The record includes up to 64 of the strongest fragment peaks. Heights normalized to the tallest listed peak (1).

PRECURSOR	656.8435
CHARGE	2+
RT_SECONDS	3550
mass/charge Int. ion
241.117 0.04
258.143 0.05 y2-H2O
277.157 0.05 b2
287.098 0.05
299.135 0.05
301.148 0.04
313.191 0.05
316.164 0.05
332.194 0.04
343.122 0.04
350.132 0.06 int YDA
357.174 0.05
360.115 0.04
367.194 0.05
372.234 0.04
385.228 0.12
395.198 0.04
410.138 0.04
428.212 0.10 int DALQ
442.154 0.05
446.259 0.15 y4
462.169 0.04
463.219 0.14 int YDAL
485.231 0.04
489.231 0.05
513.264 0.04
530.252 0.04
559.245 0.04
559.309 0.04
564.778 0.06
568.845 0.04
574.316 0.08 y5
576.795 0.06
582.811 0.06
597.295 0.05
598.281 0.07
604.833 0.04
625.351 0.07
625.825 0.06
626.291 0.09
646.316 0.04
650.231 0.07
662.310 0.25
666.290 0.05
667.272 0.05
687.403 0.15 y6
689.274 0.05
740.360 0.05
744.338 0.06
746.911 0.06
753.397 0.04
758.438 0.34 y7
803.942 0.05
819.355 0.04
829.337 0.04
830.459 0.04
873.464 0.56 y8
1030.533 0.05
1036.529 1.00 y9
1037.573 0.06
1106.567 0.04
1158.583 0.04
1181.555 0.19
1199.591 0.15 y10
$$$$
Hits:
1. LYYDALQAVEK [99%]
Elemental formula: C61H93N13O19
Monoisotopic mass: 1311.6711 Da
Precursor mass error: +1.0 ppm
Bonds covered: 7 of 10
Observed mass: 1311.672 Da
Residues the ladder does not order: A8-K11

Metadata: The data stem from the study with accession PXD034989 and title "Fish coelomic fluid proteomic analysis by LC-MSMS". The protease here was trypsin. The instrument used was timsTOF Pro.